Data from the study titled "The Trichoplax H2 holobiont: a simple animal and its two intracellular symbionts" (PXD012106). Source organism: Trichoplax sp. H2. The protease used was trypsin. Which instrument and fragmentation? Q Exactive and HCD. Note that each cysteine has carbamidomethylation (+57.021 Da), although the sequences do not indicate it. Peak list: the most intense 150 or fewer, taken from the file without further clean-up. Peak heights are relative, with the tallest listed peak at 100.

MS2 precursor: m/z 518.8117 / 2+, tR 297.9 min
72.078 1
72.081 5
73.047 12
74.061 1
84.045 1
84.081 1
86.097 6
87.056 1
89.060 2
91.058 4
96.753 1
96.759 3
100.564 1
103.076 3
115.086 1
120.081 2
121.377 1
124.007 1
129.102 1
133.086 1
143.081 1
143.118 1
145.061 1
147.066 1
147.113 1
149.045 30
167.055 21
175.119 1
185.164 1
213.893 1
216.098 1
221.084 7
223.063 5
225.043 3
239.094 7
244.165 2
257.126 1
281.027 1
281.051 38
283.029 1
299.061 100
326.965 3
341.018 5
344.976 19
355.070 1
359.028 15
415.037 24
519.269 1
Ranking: {"AANINPVIPK": "60%", "another sequence or form": "40%"}
Observed mass: 1035.609 Da
Annotated peaks: immonium V at 72.081; immonium K-NH3 at 84.081; immonium L/I at 86.097; immonium N at 87.056; a2 at 115.086; y1-H2O at 129.102; b2 at 143.081; y1 at 147.113; y2 at 244.165; b3 at 257.126